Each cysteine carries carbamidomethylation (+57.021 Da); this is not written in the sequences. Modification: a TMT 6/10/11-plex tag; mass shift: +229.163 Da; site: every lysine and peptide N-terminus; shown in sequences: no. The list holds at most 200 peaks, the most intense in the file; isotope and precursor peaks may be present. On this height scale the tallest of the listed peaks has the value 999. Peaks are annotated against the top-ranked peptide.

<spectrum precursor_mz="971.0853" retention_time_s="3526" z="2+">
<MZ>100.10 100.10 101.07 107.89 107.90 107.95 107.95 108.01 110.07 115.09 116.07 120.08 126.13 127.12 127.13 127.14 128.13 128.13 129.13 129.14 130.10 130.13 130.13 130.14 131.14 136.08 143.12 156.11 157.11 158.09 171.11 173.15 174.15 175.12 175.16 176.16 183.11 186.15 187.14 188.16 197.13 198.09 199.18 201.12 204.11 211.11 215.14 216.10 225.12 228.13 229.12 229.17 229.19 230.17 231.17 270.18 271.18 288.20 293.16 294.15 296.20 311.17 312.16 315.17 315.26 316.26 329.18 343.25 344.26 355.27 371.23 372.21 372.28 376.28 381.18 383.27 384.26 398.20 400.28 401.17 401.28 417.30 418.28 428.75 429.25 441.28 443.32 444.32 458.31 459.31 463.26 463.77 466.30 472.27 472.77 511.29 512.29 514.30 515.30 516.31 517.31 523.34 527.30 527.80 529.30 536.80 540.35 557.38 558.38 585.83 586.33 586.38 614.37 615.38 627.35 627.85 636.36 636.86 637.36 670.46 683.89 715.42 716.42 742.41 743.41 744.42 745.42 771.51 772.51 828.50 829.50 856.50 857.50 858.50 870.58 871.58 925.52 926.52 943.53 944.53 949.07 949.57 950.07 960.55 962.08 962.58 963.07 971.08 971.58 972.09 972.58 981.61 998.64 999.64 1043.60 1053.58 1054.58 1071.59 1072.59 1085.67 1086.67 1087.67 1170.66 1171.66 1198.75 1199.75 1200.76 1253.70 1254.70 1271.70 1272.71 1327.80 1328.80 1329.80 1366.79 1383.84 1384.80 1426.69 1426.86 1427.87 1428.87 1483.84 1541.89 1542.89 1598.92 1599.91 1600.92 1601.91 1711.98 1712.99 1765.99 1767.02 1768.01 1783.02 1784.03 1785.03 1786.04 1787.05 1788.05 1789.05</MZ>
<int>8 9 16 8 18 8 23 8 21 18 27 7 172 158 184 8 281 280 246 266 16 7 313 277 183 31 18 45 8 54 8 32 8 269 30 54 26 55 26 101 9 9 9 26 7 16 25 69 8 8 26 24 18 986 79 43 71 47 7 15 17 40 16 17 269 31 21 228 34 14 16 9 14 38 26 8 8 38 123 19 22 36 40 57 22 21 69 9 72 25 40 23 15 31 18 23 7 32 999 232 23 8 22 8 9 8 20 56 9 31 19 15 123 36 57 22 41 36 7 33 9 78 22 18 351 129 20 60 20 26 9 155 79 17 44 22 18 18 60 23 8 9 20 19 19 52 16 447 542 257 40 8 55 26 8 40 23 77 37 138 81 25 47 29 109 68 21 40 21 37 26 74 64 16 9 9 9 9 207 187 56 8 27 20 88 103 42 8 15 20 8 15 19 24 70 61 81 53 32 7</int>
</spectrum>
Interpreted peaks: immonium Q at 101.07, tag reporter at 126.13, tag reporter at 127.12, tag reporter at 127.13, tag reporter at 127.14, tag reporter at 128.13, tag reporter at 128.13, tag reporter at 129.13, tag reporter at 129.14, tag reporter at 130.13, tag reporter at 130.13, tag reporter at 130.14, tag reporter at 131.14, internal GI-CO at 143.12, y1-H2O at 157.11, y1-NH3 at 158.09, internal GI at 171.11, y1 at 175.12, internal IS-H2O at 183.11, internal TI-CO at 187.14, internal TI-H2O at 197.13, internal SQ-H2O at 198.09, internal IS at 201.12, internal VE-H2O at 211.11, internal TI at 215.14, internal SQ at 216.10, internal QV at 228.13, internal VE at 229.12, tag ion at 230.17, tag ion iso1 at 231.17, internal IVG at 270.18, y2-NH3 at 271.18, y2 at 288.20, internal ISQ-H2O at 311.17, internal SQV at 315.17, a1 at 315.26, a1 iso1 at 316.26, internal ISQ at 329.18, b1 at 343.25, b1 iso1 at 344.26, internal TIVG at 371.23, a2 at 372.28, internal IVGI at 383.27, y3-NH3 at 384.26, b2 at 400.28, internal GDVE at 401.17, b2 iso1 at 401.28, y4-NH3 at 441.28, y4 at 458.31, y4 iso1 at 459.31, b3 at 515.30, b3 iso1 at 516.31, b3 iso2 at 517.31, y5-NH3 at 540.35, y5 at 557.38, y5 iso1 at 558.38, a4 at 586.38, b4 at 614.37, b4 iso1 at 615.38, y6 at 670.46, a5 at 715.42, a5 iso1 at 716.42, b5 at 743.41, b5 iso1 at 744.42, b5 iso2 at 745.42, y7 at 771.51, y7 iso1 at 772.51, a6 at 828.50, a6 iso1 at 829.50, b6 at 856.50, b6 iso1 at 857.50, b6 iso2 at 858.50, y8 at 870.58, y8 iso1 at 871.58, b7-H2O at 925.52, b7-H2O iso1 at 926.52, b7 at 943.53, b7 iso1 at 944.53, parent-H2O++ at 962.08, parent-NH3++ at 962.58, parent-NH3++ iso1 at 963.07, parent++ at 971.08, parent++ iso1 at 971.58, parent++ iso2 at 972.09, parent++ iso3 at 972.58, y9-NH3 at 981.61, y9 at 998.64, y9 iso1 at 999.64, a8 at 1043.60, b8-H2O at 1053.58, b8-H2O iso1 at 1054.58, b8 at 1071.59, b8 iso1 at 1072.59, y10 at 1085.67, y10 iso1 at 1086.67, y10 iso2 at 1087.67, b9 at 1170.66, b9 iso1 at 1171.66, y11 at 1198.75, y11 iso1 at 1199.75, y11 iso2 at 1200.76, b10-H2O at 1253.70, b10-H2O iso1 at 1254.70, b10 at 1271.70, b10 iso1 at 1272.71, y12 at 1327.80, y12 iso1 at 1328.80, y12 iso2 at 1329.80, b11-H2O at 1366.79, b11 at 1384.80, y13 at 1426.86, y13 iso1 at 1427.87, y13 iso2 at 1428.87, y14 at 1541.89, y14 iso1 at 1542.89, y15 at 1598.92, y15 iso1 at 1599.91, y15 iso2 at 1600.92
Top hit: IGDVEISQVTIVGIIR
Estimated probability: 0.99
Formula: C84[13C]4H154N21[15N]O26
Calculated monoisotopic mass: 1940.1509 Da
Mass error: +2.6 ppm
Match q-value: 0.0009
Residues whose order the peaks leave open: G13-I14

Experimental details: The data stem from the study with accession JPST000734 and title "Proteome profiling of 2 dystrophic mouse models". The sample was prepared from Mus musculus. Sample conditions: strain: C57BL/6 background; material: tibialis anterior muscle; health: mixed: healthy and Duchenne muscular dystrophy models; time: 80 weeks of age; multiplexed genotypes: wild type, mdx, mdx52 (3 mice each); fraction: IEF fraction 37. Digestion enzyme: trypsin. Instrument: Q Exactive (fragmentation by HCD).